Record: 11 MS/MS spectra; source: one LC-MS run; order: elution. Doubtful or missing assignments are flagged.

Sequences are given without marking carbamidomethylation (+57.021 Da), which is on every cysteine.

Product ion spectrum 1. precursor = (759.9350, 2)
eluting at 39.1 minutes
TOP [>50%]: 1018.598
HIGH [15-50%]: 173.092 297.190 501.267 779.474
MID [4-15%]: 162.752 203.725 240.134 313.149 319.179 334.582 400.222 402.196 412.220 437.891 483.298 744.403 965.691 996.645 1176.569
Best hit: TAVSAAPAAPAKPAPAK (90%)
Mods: none
Theoretical neutral mass: 1517.8566 Da
Bonds covered: 4 of 16
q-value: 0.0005
Protein match: Dihydrolipoamide acetyltransferase component of pyruvate dehydrogenase complex (LtaPh_3627200, A0A640KUM4)
Protein positions: 204-220
Order not shown by the fragments: T1-A2, V3-A6, P7-A9, P10-K12, P13-K17
Fragment ions: y11 (1018.598), b2 (173.092), y8 (779.474), y3-H2O (297.190), b6 (501.267), b5-H2O (412.220), int. AAP (240.134), y5 (483.298)

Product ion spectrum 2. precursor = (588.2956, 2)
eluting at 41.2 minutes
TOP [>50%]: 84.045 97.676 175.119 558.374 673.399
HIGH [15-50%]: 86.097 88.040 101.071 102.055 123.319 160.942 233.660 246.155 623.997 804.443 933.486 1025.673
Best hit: QNEMDIAKAR (99%)
Mods: none
Theoretical neutral mass: 1174.5765 Da
Bonds covered: 6 of 9
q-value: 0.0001
Protein match: Major vault protein (LtaPh_0500700, A0A640KE01)
Protein positions: 755-764
Order not shown by the fragments: Q1-N2, I6-K8
Fragment ions: imm E-H2O (84.045), y6 (673.399), y5 (558.374), y1 (175.119), imm L/I (86.097), a1 (101.071), y8 (933.486), imm E (102.055), y7 (804.443), y2 (246.155), imm D (88.040)

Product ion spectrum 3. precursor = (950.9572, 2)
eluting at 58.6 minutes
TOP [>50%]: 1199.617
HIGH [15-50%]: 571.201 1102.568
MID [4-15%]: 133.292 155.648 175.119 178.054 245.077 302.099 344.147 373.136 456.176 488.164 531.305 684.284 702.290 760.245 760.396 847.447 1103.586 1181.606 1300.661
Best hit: LDDEGATPPSASGATPMKR (90%)
Mods: none
Theoretical neutral mass: 1899.8996 Da
Bonds covered: 7 of 18
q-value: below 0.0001
Protein match: Uncharacterized protein (LtaPh_3535400, A0A640KU25)
Protein positions: 306-324
Order not shown by the fragments: L1-D3, E4-A6, P9-A11, S12-T15, P16-K18
Fragment ions: y12 (1199.617), y11 (1102.568), y13 (1300.661), y1 (175.119), y8 (847.447), y4 (531.305), b7 (702.290), b7-H2O (684.284), int. DEGA (373.136), y12-H2O (1181.606), int. DEG (302.099), int. DE (245.077), b3 (344.147)

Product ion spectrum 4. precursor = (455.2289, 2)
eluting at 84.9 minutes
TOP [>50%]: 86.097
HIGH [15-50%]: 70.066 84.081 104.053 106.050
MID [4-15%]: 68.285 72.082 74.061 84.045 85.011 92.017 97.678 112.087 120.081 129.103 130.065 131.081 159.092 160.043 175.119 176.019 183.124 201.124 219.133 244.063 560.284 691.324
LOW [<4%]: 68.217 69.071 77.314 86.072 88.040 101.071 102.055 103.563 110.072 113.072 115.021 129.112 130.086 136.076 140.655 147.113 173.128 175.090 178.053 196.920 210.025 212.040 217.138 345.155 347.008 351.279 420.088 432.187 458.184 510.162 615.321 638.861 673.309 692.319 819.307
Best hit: KSSWAMLS (90%)
Mods: none
Theoretical neutral mass: 908.4426 Da
Bonds covered: 3 of 7
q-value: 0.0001
Protein match: Large ribosomal subunit protein uL4m (LtaPh_1112600, A0A640KBE3)
Protein positions: 451-458
Order not shown by the fragments: K1-A5
Fragment ions: imm L/I (86.097), y1 (106.050), imm K-NH3 (84.081), imm M (104.053), b5 (560.284), b6 (691.324), y2 (219.133), y2-H2O (201.124), imm W (159.092), y1-H2O (88.040), int. SWA (345.155), int. SSWA (432.187), b6-H2O (673.309)

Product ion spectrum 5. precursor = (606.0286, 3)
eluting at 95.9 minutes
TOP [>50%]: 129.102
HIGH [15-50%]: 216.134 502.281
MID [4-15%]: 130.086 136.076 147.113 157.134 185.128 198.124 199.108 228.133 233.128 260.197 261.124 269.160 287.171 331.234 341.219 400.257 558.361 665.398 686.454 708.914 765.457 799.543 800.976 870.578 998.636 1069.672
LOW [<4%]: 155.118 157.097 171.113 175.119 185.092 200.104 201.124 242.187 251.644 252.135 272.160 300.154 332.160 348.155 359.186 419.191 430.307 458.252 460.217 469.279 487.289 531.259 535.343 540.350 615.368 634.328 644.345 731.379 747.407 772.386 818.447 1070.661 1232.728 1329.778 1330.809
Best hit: SKALSPYAQALKQVALK (99%)
Mods: none
Theoretical neutral mass: 1815.0618 Da
Bonds covered: 14 of 16
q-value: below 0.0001
Protein match: Pentacotripeptide-repeat region of PRORP domain-containing protein (LtaPh_2017200, A0A640KET7)
Protein positions: 10-26
Order not shown by the fragments: S1-K2, Q13-V14
Fragment ions: y1-H2O (129.102), b2 (216.134), y12++ (665.398), y1 (147.113), y13++ (708.914), b3 (287.171), y1-NH3 (130.086), y15++ (800.976), y2 (260.197), imm Y (136.076), int. AL (185.128), b3-H2O (269.160), y8 (870.578), y3 (331.234), int. QV (228.133), y6 (686.454), b2-H2O (198.124), int. AL-CO (157.134), y9 (998.636), y10 (1069.672), int. PY-CO (233.128), b4 (400.257), y7 (799.543), b2-NH3 (199.108), y14++ (765.457), int. PY (261.124), y5 (558.361), y12 (1329.778), int. ALS (272.160), int. VA (171.113), b5 (487.289), int. PYA (332.160), int. SP-CO (157.097), int. SPYA (419.191), int. SP (185.092), y11 (1232.728), int. PYAQ (460.217), int. SPY (348.155), y10++ (535.343), y2-H2O (242.187), int. LS (201.124), b5-H2O (469.279), b8 (818.447), int. PYAQA (531.259), int. AQ (200.104), b7 (747.407)

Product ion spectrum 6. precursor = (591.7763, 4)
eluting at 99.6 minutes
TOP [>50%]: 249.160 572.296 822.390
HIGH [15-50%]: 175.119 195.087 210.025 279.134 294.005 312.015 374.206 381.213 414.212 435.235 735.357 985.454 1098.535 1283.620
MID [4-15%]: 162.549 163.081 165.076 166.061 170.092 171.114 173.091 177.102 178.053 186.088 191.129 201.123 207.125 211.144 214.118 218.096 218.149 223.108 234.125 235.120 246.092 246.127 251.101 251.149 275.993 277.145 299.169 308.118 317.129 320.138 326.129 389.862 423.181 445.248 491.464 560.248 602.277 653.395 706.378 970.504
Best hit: YIHGMPHNMGQLYSYHRPY (99%)
Mods: none
Theoretical neutral mass: 2363.0728 Da
Bonds covered: 10 of 18
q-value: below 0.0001
Protein match: Dnaj-like protein (LtaPh_3011400, A0A640KMY6)
Protein positions: 413-431
Order not shown by the fragments: Y1-H3, G4-M5, P6-M9, G10-Q11, P18-Y19
Fragment ions: a2 (249.160), y6 (822.390), y4 (572.296), y7 (985.454), y3 (435.235), y5 (735.357), y2 (279.134), b3 (414.212), int. HG (195.087), y8 (1098.535), y10 (1283.620), int. HGM (326.129), int. IH (251.149), int. PH (235.120), int. MGQ (317.129), int. NM-CO (218.096), b5 (602.277), int. NM (246.092), int. YS (251.101), int. YS-CO (223.108), int. GQ (186.088), int. HGMP (423.181), int. GQL (299.169), int. PH-CO (207.125)

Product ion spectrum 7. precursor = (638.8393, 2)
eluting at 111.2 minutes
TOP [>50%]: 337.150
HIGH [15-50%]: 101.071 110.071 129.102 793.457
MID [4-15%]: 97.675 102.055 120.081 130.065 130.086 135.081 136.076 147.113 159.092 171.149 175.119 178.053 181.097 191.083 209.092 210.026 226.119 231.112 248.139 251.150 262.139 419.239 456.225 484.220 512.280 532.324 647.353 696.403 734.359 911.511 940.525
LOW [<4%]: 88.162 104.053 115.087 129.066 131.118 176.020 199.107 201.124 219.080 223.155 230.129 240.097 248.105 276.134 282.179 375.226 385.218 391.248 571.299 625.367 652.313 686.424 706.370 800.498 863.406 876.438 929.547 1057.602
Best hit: (-17.03)-QPQFPAIHIDK (99%)
Mods: cyclisation to pyroglutamate on the N-terminus
Theoretical neutral mass: 1275.6612 Da
Bonds covered: 9 of 10
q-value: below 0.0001
Protein match: Mitochondrial RNA binding complex 1 subunit (LtaPh_3327400, A0A640KWS6)
Protein positions: 275-285
Order not shown by the fragments: Q1-P2
Fragment ions: b3 (337.150), y7 (793.457), imm Q (101.071), y1-H2O (129.102), imm H (110.071), int. PAIH (419.239), y4 (512.280), int. PAIHI (532.324), y8 (940.525), imm F (120.081), y1 (147.113), b2 (209.092), int. QF-CO (248.139), b4 (484.220), int. IH (251.150), b2-H2O (191.083), y2 (262.139), a4 (456.225), y1-NH3 (130.086), int. PAIHID (647.353), a2 (181.097), y6 (696.403), int. PQ (226.119), y3 (375.226), b6 (652.313), int. IH-CO (223.155), int. QF (276.134), y5 (625.367), int. PAI (282.179)

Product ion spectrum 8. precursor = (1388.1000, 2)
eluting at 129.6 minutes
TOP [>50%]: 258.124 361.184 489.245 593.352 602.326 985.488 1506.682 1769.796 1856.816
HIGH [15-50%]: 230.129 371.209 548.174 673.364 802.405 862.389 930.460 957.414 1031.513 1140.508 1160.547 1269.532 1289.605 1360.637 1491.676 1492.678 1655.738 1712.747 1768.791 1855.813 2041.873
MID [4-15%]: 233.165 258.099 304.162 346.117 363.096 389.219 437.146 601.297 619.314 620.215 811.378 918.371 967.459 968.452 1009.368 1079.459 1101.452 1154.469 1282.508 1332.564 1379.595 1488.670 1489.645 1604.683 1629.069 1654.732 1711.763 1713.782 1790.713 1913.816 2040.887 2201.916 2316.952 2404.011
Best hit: FLQTEQDYEDYWGDNYDVYRR (90%)
Mods: none
Theoretical neutral mass: 2774.1885 Da
Bonds covered: 6 of 20
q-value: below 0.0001
Order not shown by the fragments: F1-Q3, T4-E5, Q6-D7, Y8-D10, Y11-D14, N15-D17, V18-R21
Fragment ions: y7 (985.488), y11 (1506.682), y4 (593.352), y14++ (957.414), b7 (862.389), y9-NH3 (1140.508), b10 (1269.532), b3-H2O (371.209), p-NH3++ (1379.595), y7-NH3 (968.452), y11-H2O (1488.670), y11-NH3 (1489.645), b3 (389.219), y12-NH3 (1604.683), b5-H2O (601.297), y14 (1913.816), b14 (1790.713), a2 (233.165), b5 (619.314)

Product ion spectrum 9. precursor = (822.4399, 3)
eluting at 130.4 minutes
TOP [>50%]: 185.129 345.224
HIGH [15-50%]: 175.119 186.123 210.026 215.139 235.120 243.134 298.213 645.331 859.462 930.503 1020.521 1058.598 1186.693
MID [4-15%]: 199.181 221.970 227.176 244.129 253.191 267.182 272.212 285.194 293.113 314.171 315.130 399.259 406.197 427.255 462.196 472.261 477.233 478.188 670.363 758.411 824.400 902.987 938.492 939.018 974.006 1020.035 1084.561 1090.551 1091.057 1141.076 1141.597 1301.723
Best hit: ALLEYANEFLDKKATLNADGLR (99%)
Mods: none
Theoretical neutral mass: 2464.2962 Da
Bonds covered: 14 of 21
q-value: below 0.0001
Protein match: Uncharacterized protein (LtaPh_2409100, A0A640KI98)
Protein positions: 476-497
Order not shown by the fragments: A1-L2, N7-L10, N17-D19, G20-L21
Fragment ions: b2 (185.129), y3 (345.224), y9 (930.503), int. LE (243.134), b3 (298.213), y1 (175.119), y8 (859.462), int. TL (215.139), y11 (1186.693), y10 (1058.598), y6 (645.331), y18++ (1020.035), y19++ (1084.561), b4 (427.255), y17++ (938.492), y7 (758.411), int. LEY (406.197), int. LL-CO (199.181), int. LEYA (477.233), y12 (1301.723), y16++ (902.987), int. LL (227.176), a4 (399.259), int. ANEF (462.196), int. ANE (315.130), int. DK (244.129), int. EY (293.113)

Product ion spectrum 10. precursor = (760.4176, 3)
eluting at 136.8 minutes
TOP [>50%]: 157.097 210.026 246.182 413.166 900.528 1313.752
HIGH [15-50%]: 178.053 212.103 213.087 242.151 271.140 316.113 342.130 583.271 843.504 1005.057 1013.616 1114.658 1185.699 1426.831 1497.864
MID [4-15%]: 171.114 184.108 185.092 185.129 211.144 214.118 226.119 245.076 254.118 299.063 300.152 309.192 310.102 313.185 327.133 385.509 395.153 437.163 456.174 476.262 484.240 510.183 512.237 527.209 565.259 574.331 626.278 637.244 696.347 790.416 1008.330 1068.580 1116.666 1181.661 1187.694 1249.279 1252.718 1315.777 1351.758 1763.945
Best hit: GVNPDEAVALGAATLGGVLRGDVK (99%)
Mods: none
Theoretical neutral mass: 2278.2281 Da
Bonds covered: 12 of 23
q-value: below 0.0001
Order not shown by the fragments: G1-V2, P4-V8, G11-A12, G17-L19, R20-D22, V23-K24
Fragment ions: y2 (246.182), b2 (157.097), y14 (1313.752), y9 (900.528), int. PDEA (413.166), b3 (271.140), int. PDE (342.130), int. PD (213.087), y16 (1497.864), y12 (1185.699), y10 (1013.616), int. PDEAVA (583.271), y11 (1114.658), y15 (1426.831), y8 (843.504), int. AVA (242.151), y21++ (1005.057), int. NP (212.103), int. DEA (316.113), int. PDEAV (512.237), int. PD-CO (185.092), y5 (574.331), int. NPDE (456.174), int. AV (171.114), int. VN (214.118), int. DE (245.076), int. AL (185.129), int. ALGA (313.185), int. NP-CO (184.108)

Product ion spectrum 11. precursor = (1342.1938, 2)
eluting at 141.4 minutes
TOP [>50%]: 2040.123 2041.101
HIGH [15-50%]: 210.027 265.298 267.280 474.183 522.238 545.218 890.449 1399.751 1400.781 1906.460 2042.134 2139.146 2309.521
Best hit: DTAADAVPLLETSPWLLSVCQAGIR (60%)
Fragment ions: y12 (1399.751), b6 (545.218), b5 (474.183), y8 (890.449), y19 (2139.146)

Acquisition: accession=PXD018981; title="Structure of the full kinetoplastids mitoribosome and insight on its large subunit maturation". The study covers Leishmania tarentolae and Trypanosoma cruzi cruzi. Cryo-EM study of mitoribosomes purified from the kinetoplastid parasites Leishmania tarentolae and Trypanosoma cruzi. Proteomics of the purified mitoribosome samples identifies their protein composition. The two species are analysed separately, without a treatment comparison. Digest: trypsin. MS/MS on Q Exactive, fragmentation by HCD.